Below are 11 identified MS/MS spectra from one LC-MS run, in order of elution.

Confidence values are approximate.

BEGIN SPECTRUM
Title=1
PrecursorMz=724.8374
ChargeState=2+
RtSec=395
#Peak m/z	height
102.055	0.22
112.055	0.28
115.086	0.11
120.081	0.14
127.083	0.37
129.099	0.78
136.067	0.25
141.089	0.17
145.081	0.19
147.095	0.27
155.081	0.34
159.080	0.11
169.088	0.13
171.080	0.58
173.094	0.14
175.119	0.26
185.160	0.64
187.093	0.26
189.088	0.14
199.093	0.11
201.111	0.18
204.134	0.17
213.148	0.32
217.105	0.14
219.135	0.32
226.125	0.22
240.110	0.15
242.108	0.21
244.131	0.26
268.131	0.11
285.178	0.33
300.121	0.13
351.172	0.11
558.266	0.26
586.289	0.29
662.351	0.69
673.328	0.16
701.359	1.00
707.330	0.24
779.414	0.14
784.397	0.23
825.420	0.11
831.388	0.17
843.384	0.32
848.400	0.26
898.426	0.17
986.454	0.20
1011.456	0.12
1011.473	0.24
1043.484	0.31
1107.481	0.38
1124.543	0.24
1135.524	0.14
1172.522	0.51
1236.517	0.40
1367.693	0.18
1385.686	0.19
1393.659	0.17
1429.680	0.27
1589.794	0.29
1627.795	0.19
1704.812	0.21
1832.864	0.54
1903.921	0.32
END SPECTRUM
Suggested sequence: IVEGSDM(ox)PSVENR (0.90)
Calculated mass: 1447.6613 Da
Interpreted peaks: 102.055 E immonium, 175.119 y1, 701.359 y6, 784.397 y7-CH4SO, 848.400 y7, 986.454 y9-CH4SO, 1043.484 y10-CH4SO, 1107.481 y10, 1172.522 y11-CH4SO, 1236.517 y11

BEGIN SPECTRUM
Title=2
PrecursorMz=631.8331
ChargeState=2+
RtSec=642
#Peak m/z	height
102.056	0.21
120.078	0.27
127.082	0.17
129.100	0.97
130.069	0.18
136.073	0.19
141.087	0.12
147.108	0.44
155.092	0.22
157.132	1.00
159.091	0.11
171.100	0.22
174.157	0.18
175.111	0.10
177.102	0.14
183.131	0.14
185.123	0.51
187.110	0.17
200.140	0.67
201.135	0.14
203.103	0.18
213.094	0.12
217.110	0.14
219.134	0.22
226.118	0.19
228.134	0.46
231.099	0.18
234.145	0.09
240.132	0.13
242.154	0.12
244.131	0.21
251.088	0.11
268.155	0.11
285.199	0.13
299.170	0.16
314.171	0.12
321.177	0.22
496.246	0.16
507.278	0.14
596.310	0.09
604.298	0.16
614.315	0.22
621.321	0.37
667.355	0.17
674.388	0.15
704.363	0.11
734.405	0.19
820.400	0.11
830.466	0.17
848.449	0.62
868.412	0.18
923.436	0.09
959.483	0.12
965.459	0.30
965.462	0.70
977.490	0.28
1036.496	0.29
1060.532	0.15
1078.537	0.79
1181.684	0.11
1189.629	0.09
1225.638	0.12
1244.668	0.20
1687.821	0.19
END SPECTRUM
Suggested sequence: AITENLNSVSSK (0.99)
Calculated mass: 1261.6514 Da
Interpreted peaks: 102.056 E immonium, 157.132 a2, 234.145 y2, 321.177 y3, 507.278 y5, 596.310 y11^2, 604.298 y6-NH3, 621.321 y6, 734.405 y7, 848.449 y8, 959.483 y9-H2O, 977.490 y9, 1060.532 y10-H2O, 1078.537 y10

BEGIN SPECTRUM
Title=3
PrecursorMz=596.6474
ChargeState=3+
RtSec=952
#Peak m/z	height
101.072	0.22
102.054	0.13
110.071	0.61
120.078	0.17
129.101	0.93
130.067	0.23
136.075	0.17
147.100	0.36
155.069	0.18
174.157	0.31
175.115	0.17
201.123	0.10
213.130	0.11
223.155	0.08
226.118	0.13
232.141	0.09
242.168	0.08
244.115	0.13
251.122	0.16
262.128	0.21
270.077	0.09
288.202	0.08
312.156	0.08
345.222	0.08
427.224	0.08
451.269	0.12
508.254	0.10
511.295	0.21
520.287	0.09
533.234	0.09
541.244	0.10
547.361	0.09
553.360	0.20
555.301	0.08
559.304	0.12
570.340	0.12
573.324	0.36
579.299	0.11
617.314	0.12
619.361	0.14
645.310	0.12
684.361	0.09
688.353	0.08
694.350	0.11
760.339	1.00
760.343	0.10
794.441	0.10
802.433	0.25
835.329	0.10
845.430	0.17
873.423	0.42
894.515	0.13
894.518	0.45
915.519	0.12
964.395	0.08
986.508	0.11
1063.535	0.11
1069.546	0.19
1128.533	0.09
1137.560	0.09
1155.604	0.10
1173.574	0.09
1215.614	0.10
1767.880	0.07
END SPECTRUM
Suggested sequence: HLEQHDLLTQPTIDK (0.90)
Calculated mass: 1786.9214 Da
Interpreted peaks: 101.072 Q immonium, 102.054 E immonium, 110.071 H immonium, 223.155 a2, 508.254 b4, 573.324 y5, 617.314 a5, 645.310 b5, 684.361 y6-NH3, 760.339 b6, 802.433 y7, 845.430 a7, 873.423 b7, 915.519 y8, 986.508 b8, 1069.546 b9-H2O, 1215.614 b10

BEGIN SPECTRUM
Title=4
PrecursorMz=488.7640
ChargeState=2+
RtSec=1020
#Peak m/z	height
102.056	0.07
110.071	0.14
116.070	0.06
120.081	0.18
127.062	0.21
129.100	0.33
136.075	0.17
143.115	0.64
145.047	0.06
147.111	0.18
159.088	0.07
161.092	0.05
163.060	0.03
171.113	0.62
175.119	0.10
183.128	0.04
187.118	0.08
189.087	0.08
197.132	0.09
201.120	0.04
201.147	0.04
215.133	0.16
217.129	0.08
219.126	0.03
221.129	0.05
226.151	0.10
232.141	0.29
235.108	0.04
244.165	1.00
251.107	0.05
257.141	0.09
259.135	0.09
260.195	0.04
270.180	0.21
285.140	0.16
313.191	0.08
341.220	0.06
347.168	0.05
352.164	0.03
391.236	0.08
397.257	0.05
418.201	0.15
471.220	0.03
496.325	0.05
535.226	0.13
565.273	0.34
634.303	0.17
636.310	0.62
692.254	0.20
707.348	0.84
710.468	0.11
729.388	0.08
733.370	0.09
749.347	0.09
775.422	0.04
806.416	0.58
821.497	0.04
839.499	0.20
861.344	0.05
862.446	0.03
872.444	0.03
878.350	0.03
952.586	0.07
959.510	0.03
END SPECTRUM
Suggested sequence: AVVAAFADGR (0.99)
Calculated mass: 975.5138 Da
Interpreted peaks: 120.081 F immonium, 171.113 b2, 175.119 y1, 232.141 y2, 270.180 b3, 341.220 b4, 347.168 y3, 418.201 y4, 565.273 y5, 636.310 y6, 707.348 y7, 806.416 y8

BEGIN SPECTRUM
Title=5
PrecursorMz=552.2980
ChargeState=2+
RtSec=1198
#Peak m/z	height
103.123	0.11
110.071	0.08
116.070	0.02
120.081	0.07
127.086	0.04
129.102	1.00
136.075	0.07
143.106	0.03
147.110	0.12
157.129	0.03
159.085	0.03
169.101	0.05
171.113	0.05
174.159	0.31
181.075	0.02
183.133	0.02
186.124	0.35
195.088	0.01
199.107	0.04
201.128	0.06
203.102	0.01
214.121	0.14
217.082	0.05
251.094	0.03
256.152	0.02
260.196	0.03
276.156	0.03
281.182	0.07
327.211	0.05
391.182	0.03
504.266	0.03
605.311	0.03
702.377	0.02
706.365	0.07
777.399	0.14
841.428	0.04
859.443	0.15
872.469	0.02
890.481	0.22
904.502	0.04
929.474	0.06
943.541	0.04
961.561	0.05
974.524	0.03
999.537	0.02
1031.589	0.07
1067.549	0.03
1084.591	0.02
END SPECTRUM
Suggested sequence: NVIATTLDEK (0.90)
Calculated mass: 1102.5870 Da
Interpreted peaks: 129.102 y1-H2O, 186.124 a2, 214.121 b2, 276.156 y2, 391.182 y3, 504.266 y4, 605.311 y5, 706.365 y6, 777.399 y7, 872.469 y8-H2O, 890.481 y8

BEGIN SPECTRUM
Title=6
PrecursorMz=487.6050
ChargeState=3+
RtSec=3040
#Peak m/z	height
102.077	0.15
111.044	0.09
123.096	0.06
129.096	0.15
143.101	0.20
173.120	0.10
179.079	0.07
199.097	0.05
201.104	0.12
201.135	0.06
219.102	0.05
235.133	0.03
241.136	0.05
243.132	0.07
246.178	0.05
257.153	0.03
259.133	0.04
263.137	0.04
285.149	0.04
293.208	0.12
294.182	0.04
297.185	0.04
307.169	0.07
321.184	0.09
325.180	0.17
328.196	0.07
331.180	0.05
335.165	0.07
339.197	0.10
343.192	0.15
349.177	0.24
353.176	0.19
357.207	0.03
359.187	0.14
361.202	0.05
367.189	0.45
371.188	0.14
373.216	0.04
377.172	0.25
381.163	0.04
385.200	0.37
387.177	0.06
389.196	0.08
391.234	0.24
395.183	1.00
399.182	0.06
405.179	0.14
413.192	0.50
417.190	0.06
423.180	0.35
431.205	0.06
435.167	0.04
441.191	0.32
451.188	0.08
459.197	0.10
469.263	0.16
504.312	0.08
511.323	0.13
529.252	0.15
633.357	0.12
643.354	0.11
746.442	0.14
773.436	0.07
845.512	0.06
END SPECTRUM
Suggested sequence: VAESTQVLELPFK (0.90)
Calculated mass: 1459.7922 Da
Interpreted peaks: 294.182 y2, 391.234 y3, 504.312 y4, 633.357 y5, 746.442 y6, 845.512 y7

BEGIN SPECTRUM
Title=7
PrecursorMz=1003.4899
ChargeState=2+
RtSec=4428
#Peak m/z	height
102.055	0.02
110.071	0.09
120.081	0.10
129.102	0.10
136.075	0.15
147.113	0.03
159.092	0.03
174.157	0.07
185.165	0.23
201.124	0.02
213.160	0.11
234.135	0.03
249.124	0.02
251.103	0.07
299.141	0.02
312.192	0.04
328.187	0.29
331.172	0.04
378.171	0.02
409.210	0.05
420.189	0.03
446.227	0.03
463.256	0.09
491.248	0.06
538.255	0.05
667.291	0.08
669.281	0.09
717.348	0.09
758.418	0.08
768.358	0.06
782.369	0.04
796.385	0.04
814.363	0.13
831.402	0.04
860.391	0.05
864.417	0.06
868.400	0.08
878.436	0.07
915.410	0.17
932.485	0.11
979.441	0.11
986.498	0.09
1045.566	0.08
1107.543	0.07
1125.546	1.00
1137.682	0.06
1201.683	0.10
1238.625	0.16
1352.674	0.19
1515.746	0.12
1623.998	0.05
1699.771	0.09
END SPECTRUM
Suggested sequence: VIDYYNLPLTFEEFDK (0.99)
Calculated mass: 2004.9721 Da
Interpreted peaks: 102.055 E immonium, 120.081 F immonium, 129.102 y1-H2O, 136.075 Y immonium, 147.113 y1, 185.165 a2, 213.160 b2, 249.124 int(TF), 312.192 int(PLT), 328.187 b3, 409.210 y3, 463.256 a4, 491.248 b4, 538.255 y4, 667.291 y5, 717.348 int(PLTFEE), 768.358 b6, 814.363 y6, 864.417 b7-NH3, 915.410 y7, 1107.543 y9-H2O, 1125.546 y9, 1238.625 y10, 1352.674 y11, 1515.746 y12

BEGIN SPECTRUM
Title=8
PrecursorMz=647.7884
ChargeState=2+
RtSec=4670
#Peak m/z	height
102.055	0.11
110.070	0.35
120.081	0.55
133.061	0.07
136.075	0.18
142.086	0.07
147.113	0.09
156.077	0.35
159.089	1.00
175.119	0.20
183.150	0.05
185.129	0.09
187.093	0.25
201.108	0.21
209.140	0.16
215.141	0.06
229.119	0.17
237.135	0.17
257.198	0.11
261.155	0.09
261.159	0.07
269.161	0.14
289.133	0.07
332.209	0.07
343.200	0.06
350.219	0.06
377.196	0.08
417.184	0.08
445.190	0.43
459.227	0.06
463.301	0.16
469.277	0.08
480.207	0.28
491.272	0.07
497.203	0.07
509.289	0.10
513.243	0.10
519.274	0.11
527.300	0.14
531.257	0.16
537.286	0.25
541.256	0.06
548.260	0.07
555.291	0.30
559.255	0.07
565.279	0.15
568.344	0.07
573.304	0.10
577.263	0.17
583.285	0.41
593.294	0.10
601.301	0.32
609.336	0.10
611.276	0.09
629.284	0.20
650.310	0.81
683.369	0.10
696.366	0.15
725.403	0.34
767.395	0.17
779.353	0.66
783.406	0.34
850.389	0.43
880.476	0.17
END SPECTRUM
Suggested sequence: (pyro)-QFWAEGICAMR (0.99)
Calculated mass: 1293.5634 Da
Interpreted peaks: 102.055 E immonium, 120.081 F immonium, 159.089 W immonium, 175.119 y1, 289.133 y2-NH3, 377.196 y3, 417.184 y8-NH3^2, 445.190 b3, 480.207 y4, 593.294 y5, 650.310 y6, 779.353 y7, 850.389 y8

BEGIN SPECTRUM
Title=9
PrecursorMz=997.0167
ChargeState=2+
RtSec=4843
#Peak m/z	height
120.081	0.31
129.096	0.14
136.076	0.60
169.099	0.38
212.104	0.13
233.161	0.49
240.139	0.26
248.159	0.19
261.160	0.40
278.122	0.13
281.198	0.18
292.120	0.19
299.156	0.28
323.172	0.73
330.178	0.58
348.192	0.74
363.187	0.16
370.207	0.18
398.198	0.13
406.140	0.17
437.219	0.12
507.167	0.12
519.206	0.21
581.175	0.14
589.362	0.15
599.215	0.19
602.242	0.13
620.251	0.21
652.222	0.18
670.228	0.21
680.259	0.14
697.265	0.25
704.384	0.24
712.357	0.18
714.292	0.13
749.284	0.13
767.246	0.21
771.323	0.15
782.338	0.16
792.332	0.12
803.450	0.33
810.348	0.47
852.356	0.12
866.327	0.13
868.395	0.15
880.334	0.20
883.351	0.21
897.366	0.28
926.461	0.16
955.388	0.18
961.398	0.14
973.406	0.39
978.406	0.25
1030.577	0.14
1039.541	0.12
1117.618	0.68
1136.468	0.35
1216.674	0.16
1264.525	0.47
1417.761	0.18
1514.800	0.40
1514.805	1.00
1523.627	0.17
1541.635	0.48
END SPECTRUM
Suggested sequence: FISMPSNVSNIVDLLDTK (0.99)
Calculated mass: 1992.0238 Da
Interpreted peaks: 120.081 F immonium, 233.161 a2, 248.159 y2, 261.160 b2, 330.178 b3-H2O, 348.192 b3, 363.187 y3, 589.362 y5, 704.384 y6, 803.450 y7, 1030.577 y9, 1117.618 y10, 1216.674 y11, 1417.761 y13, 1514.805 y14

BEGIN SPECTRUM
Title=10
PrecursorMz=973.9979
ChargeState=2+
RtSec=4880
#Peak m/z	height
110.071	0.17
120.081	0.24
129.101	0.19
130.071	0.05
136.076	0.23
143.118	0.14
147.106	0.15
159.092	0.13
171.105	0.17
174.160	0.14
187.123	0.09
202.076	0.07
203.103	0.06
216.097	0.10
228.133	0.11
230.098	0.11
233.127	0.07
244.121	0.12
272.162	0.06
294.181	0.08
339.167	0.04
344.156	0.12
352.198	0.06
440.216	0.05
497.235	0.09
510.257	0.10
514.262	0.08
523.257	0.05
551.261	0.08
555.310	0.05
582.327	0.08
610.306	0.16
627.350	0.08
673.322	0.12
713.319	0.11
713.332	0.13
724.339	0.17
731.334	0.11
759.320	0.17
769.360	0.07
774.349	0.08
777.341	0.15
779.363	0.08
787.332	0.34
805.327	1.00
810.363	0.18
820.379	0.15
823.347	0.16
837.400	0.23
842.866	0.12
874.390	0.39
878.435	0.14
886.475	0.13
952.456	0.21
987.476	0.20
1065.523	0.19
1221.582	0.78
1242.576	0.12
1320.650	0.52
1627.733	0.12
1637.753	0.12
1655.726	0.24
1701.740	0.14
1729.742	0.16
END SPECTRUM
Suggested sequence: GITNQLVSFISNYSEFK (0.99)
Calculated mass: 1945.9785 Da
Interpreted peaks: 120.081 F immonium, 129.101 y1-H2O, 136.076 Y immonium, 143.118 a2, 272.162 b3, 294.181 y2, 344.156 int(TNQ), 497.235 b5-NH3, 510.257 y4, 514.262 b5, 627.350 b6, 673.322 y5, 769.360 y6-H2O, 874.390 y7, 987.476 y8, 1221.582 y10, 1320.650 y11

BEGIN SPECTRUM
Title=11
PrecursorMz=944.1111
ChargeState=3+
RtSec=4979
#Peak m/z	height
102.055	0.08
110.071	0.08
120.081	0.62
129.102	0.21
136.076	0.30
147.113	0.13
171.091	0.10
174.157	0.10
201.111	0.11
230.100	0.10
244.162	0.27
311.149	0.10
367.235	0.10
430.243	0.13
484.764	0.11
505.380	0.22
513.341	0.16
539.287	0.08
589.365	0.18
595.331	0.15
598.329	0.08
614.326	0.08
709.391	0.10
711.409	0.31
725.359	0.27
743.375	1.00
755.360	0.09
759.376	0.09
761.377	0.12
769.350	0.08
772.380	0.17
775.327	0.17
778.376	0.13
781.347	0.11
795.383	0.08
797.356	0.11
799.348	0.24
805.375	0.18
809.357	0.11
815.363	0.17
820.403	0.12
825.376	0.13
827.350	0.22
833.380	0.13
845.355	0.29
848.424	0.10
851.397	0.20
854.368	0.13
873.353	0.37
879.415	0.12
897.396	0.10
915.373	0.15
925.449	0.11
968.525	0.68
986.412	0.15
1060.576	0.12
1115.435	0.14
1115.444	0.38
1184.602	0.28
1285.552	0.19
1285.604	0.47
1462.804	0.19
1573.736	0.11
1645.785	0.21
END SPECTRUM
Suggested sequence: TPEDDELDAELGFLTSEPVNVEWPK (0.90)
Calculated mass: 2829.3233 Da
Interpreted peaks: 102.055 E immonium, 120.081 F immonium, 129.102 y1-H2O, 147.113 y1, 244.162 y2, 430.243 y3, 484.764 y8^2, 539.287 int(PVNVE), 725.359 int(PVNVEW), 755.360 y6-NH3, 915.373 b8, 968.525 y8, 986.412 b9, 1115.435 b10, 1184.602 y10, 1285.552 b12

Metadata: Protease for the digest: trypsin.